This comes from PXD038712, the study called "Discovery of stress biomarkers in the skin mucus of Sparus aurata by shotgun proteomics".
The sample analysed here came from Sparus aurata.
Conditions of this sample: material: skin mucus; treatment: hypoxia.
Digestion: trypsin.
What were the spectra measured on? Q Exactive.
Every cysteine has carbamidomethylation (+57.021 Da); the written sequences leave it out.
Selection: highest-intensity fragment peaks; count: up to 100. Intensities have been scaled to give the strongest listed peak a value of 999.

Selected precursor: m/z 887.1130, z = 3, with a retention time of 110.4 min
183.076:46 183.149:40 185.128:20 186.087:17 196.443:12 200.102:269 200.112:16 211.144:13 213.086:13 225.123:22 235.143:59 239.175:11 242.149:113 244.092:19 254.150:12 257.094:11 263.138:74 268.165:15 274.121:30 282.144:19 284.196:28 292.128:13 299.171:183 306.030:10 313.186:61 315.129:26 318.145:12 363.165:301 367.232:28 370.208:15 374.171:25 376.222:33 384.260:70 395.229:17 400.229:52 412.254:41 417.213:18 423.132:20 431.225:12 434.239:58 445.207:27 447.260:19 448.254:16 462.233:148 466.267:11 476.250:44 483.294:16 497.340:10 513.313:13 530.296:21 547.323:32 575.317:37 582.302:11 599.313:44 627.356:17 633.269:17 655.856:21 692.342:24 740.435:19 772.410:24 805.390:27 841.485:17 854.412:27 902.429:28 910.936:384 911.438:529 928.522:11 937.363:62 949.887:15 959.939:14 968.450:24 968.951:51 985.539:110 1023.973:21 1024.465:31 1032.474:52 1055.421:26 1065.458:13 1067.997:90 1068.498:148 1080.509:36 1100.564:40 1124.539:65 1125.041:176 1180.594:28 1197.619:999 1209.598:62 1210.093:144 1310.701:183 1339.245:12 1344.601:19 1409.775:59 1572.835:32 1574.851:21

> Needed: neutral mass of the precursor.
2658.317 Da, calculated as (m/z − 1.00728) × 3.

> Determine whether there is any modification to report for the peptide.
None.

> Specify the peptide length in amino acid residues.
Residue count: 23.

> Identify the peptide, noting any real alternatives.
LQGILAQDPNPEFRPESANPFYR [0.99]

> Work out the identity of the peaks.
y4 = 582.302, y7 +SAN = 854.412, y9 +PE = 1080.509, y11++ +FR = 692.342, y13++ +PE = 805.390, y15++ +PN = 910.936, y16++ +D = 968.450, y17++ +Q = 1032.474, y18++ +A = 1067.997, y19++ +L = 1124.539, y21++ +GI = 1209.598, b2 +LQ = 242.149, b3 +G = 299.171, b4 +I = 412.254, y15-NH3++ = 902.429, y16-NH3++ = 959.939, y17-NH3++ = 1023.973, b2-NH3 = 225.123, b3-NH3 = 282.144, b4-NH3 = 395.229, a4 = 384.260, int. GIL = 284.196, int. LAQ = 313.186, int. AQD = 315.129, int. PEF = 374.171, y15++ isotope = 911.438, y16++ isotope = 968.951, y17-NH3++ isotope = 1024.465, y18++ isotope = 1068.498, y21++ isotope = 1210.093
Likely interfering peptide: AQYVLPDGSTLNIGPAR, 2+, precursor 886.47. Ions: b2 = 200.102, b3 = 363.165, y4 = 400.229, b4 = 462.233, y5 = 513.313, b5 = 575.317, y6 = 627.356, y7 = 740.435, y8 = 841.485, y9 = 928.522, y10 = 985.539, y11 = 1100.564, y12 = 1197.619, y13 = 1310.701, y14 = 1409.775, y15 = 1572.835